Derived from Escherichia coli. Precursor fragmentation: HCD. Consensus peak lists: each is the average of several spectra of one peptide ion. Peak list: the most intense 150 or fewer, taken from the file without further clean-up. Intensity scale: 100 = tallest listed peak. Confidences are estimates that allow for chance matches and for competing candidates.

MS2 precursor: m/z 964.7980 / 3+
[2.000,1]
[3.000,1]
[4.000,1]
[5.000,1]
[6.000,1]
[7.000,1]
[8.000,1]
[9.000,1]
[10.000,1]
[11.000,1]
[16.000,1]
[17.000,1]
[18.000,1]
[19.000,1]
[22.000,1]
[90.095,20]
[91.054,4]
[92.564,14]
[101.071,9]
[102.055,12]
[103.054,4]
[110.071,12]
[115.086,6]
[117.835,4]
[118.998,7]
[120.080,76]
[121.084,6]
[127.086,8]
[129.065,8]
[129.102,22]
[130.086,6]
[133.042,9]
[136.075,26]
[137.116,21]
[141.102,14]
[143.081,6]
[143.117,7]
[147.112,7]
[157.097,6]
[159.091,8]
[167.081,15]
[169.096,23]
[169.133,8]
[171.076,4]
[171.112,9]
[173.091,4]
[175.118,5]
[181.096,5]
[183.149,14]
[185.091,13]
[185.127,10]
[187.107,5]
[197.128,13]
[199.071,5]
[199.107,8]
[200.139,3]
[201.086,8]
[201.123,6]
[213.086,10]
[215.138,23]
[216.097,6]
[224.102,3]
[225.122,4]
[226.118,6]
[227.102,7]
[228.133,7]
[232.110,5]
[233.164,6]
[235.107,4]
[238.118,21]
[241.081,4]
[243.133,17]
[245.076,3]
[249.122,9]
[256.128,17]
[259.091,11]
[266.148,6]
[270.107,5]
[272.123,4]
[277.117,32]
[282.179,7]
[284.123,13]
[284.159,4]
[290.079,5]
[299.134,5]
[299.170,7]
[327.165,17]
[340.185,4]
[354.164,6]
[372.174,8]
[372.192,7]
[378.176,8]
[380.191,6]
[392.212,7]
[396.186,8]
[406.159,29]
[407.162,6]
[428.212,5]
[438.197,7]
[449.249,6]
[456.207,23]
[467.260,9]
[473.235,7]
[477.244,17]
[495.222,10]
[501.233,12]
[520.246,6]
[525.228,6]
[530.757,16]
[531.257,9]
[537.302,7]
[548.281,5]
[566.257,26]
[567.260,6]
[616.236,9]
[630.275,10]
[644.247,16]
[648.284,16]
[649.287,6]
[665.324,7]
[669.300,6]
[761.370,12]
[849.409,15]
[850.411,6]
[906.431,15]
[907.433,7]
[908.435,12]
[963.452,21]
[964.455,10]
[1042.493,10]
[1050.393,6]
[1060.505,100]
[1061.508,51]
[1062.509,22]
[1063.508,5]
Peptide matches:
- EIFEELFPLPSAAEC[Carbamidomethyl]VPGGPSVACSSAK 90%
Formula: C128H198N30O42S2; Calculated monoisotopic mass: 2891.3721 Da; Cleavages seen: 12 of 27; Protein match: Asparagine synthetase B [glutamine-hydrolyzing] (asnB, P22106); Location: 500-527; Protein's organism: Escherichia coli
Explained peaks: 102.055 = a1, 120.080 = imm F, 121.084 = imm F isotope, 129.102 = y1-H2O, 130.086 = y1-NH3, 133.042 = imm C(cam), 147.112 = y1, 200.139 = y2-H2O, 201.123 = y2-NH3, 215.138 = a2, 225.122 = b2-H2O, 238.118 = int PSA-H2O, 243.133 = b2, 256.128 = int PSA, 266.148 = int PSV-H2O, 272.123 = int AAE, 284.159 = int PSV, 299.134 = int GGPS, 327.165 = int PSAA, 354.164 = int EEL-H2O, 372.174 = int EEL, 372.192 = b3-H2O, 392.212 = y4, 396.186 = int PGGPS, 406.159 = int FEE, 407.162 = int FEE isotope, 456.207 = int PSAAE, 495.222 = y5, 501.233 = b4-H2O, 530.757 = y12++, 531.257 = y12++ isotope, 537.302 = int PLPSAA, 566.257 = y6, 567.260 = y6 isotope, 616.236 = int PSAAEC[Carbamidomethyl], 630.275 = b5-H2O, 648.284 = b5, 649.287 = b5 isotope, 665.324 = y7, 761.370 = b6, 849.409 = y9, 850.411 = y9 isotope, 906.431 = y10, 907.433 = y10 isotope, 908.435 = b7, 1042.493 = y12-H2O, 1060.505 = y12, 1061.508 = y12 isotope, 1062.509 = y12 2nd isotope, 1063.508 = y12 3rd isotope